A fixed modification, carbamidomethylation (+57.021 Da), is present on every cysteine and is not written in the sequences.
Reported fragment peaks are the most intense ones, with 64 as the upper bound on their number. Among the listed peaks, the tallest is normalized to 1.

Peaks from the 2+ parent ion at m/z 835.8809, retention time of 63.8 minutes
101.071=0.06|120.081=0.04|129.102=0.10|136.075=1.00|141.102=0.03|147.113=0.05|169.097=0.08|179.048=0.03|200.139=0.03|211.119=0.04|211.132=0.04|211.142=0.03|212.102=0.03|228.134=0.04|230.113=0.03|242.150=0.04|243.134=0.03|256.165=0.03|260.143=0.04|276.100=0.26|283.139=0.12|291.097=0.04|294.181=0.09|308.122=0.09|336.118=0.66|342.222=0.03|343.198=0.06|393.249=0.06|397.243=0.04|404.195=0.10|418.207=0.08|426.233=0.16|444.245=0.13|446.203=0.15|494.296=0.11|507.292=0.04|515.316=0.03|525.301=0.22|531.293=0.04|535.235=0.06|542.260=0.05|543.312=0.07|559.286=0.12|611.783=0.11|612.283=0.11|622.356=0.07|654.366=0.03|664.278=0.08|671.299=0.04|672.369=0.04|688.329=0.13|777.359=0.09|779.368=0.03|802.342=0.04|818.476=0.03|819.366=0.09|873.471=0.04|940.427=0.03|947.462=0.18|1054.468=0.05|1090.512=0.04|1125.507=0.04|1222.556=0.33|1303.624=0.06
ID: DGYIPANYIEMKPC (confidence 99%)
Modifications: only the fixed ones | Formula: C74H111N17O23S2 | Share of listed intensity explained: 60% | Bond coverage: 11 of 13 | Observed mass: 1669.747 Da | Termini: one end was not made by the enzyme | Residues the ladder does not order: D1-Y3
Labelled peaks:
136.08,Y immonium
336.12,b3+
1222.56,y10+
276.10,y2+
446.20,int(PANY)
688.33,int(PANYIE)
559.29,int(PANYI)
283.14,int(PAN)
612.28,y10++ M+1
611.78,y10++
404.20,y3+
777.36,y6+
308.12,a3+
169.10,int(PA)
664.28,y5+
535.24,y4+
1054.47,y8+
260.14,int(MK)
1125.51,y9+
211.14,int(IP)
179.05,y1+
940.43,y7+
141.10,int(PA-CO)
243.13,int(IE)

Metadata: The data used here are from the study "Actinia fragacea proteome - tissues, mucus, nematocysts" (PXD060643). Sample species: Actinia fragacea. The sample: material: nematocysts; extract: SDT buffer protein extract, trypsin digest. Digestion enzyme: trypsin. Acquisition was done on Q Exactive HF.